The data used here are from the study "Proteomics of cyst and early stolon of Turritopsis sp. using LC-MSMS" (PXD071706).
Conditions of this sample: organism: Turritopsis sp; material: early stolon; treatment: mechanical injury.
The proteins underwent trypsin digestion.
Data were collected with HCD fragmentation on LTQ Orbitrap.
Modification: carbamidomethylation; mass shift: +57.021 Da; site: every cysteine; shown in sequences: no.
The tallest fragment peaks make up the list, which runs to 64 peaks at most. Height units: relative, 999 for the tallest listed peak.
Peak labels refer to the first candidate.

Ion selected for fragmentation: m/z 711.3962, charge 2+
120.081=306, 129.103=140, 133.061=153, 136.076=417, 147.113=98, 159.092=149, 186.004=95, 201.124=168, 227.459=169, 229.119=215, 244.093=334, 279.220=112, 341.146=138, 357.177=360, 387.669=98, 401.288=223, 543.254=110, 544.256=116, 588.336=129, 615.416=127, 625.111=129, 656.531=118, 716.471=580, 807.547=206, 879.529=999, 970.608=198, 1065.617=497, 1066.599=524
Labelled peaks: 136.08 -> immonium Y, 159.09 -> immonium W, 201.12 -> a2, 229.12 -> b2, 244.09 -> int(DQ), 357.18 -> b3, 401.29 -> y3, 543.25 -> b4, 588.34 -> y9-18^2, 615.42 -> y5, 716.47 -> y6, 879.53 -> y7, 1065.62 -> y8
Top candidate: LDQWYTTLLLR, near certain
Formula: C67H104N16O18 | Intensity explained: 62% | Bonds covered: 6 of 10 | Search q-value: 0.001 | Residues whose order the peaks leave open: L1-D2, T7-L8, L9-R11